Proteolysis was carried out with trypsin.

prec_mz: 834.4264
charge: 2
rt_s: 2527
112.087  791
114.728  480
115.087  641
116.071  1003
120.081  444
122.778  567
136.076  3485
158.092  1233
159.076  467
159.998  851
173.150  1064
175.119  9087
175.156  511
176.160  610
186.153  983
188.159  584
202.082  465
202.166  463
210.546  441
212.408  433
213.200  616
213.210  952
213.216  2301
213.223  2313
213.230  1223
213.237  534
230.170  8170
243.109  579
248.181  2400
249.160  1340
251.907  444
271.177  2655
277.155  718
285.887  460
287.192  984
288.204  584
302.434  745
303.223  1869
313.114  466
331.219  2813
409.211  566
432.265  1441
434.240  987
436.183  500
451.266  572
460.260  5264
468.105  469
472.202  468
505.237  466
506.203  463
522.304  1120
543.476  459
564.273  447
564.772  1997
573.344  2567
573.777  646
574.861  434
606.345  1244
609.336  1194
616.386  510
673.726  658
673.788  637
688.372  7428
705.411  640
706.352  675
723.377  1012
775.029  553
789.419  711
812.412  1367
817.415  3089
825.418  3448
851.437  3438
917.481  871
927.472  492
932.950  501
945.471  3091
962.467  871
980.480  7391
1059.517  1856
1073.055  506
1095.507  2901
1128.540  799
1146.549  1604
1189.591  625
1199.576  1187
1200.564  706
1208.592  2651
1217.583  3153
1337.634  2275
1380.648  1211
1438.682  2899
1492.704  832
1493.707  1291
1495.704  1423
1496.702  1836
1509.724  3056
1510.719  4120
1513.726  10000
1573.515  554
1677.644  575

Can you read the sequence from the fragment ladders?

The precursor sits at m/z 834.4264 with charge 2+, so the neutral mass is 1666.838 Da.

Start at 19.018 (water plus a proton) and follow the y series from the C-terminus:
y1 175.119: +156.101 = R
y2 288.204: +113.085 = L/I
y3 451.266: +163.062 = Y
y4 522.304: +71.038 = A
y5 609.336: +87.032 = S
y6 723.377: +114.041 = N
y7 851.437: +128.060 = Q
y8 980.480: +129.043 = E
y9 1095.507: +115.027 = D
y10 1208.592: +113.085 = L/I
y11 1337.634: +129.042 = E
The gap from the last y ion to the whole peptide (MH+) is 330.21, which corresponds to T with the terminal +229.16

Start at 1.007 (a proton) and follow the b series from the N-terminus:
b1 331.219: +330.212 = T with the terminal +229.16
b2 460.260: +129.041 = E
b3 573.344: +113.084 = L/I
b4 688.372: +115.028 = D
b5 817.415: +129.043 = E
b6 945.471: +128.056 = Q
b7 1059.517: +114.046 = N
b8 1146.549: +87.032 = S
b9 1217.583: +71.034 = A
b10 1380.648: +163.065 = Y
MH+ less water exceeds the last b ion by 269.19, corresponding to maybe L/I + R; order not shown

[TMT6plex]-TELDEQNSAYLR is the matched peptide, and its calculated mass is 1666.837 Da. Note that the steps do not separate L from I.

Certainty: 0.99
Labelled peaks: imm. R-NH3 112.087; imm. Y 136.076; y_1-NH3 158.092; int SA 159.076; y_1 175.119; int NS 202.082; tag ion 230.170; int QN 243.109; int YL-CO 249.160; y_2-NH3 271.177; int YL 277.155; y_2 288.204; a_1 303.223; b_1 331.219; a_2 432.265; y_3-NH3 434.240; int NSAY 436.183; y_3 451.266; b_2 460.260; y_4 522.304; b_3 573.344; y_5 609.336; b_4 688.372; y_6-NH3 706.352; y_6 723.377; a_5 789.419; b_5 817.415; parent-H2O²⁺ 825.418; y_7 851.437; a_6 917.481; b_6 945.471; y_8-H2O 962.467; y_8 980.480; b_7 1059.517; y_9 1095.507; b_8-H2O 1128.540; b_8 1146.549; a_9 1189.591; b_9-H2O 1199.576; b_9-NH3 1200.564; y_10 1208.592; b_9 1217.583; y_11 1337.634; b_10 1380.648